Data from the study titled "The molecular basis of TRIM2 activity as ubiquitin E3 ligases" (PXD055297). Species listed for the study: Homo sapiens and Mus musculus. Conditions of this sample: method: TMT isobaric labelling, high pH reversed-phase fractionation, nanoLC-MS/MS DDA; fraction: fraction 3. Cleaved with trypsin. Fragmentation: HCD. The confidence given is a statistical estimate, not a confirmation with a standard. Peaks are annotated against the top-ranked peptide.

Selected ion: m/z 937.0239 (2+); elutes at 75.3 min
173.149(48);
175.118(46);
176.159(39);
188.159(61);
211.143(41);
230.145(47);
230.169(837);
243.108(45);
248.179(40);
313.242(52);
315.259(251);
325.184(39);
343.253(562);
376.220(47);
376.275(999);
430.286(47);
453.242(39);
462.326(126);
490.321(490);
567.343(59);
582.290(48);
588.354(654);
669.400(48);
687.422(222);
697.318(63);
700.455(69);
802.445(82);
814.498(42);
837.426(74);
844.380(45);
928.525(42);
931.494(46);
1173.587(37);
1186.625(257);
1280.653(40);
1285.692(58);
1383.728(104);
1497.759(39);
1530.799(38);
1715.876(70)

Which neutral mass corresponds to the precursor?
It is 1872.033 Da, since (m/z − 1.00728) × 2 gives that value.

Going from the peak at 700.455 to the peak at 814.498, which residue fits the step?
The gap is 114.043, which matches asparagine (N), residue mass 114.043.

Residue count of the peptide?
Length: 12 residues.

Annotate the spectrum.
int. PL 211.143, tag ion 230.169, int. NQ 243.108, a1 315.259, int. PLN 325.184, b1 343.253, y1 376.275, int. PLNQ 453.242, a2 462.326, b2 490.321, int. PLNQE 582.290, y3 588.354, y4 687.422, b4 700.455, y5 802.445, b5 814.498, y6 931.494, y8 1173.587, b8 1186.625, b9 1285.692, y10 1383.728, b11 1497.759, y11 1530.799

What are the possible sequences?
(tmt)-LFPLNQEDVPDK(tmt) (confidence 0.99)

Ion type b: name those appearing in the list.
b1, b2, b4, b5, b8, b9 and b11.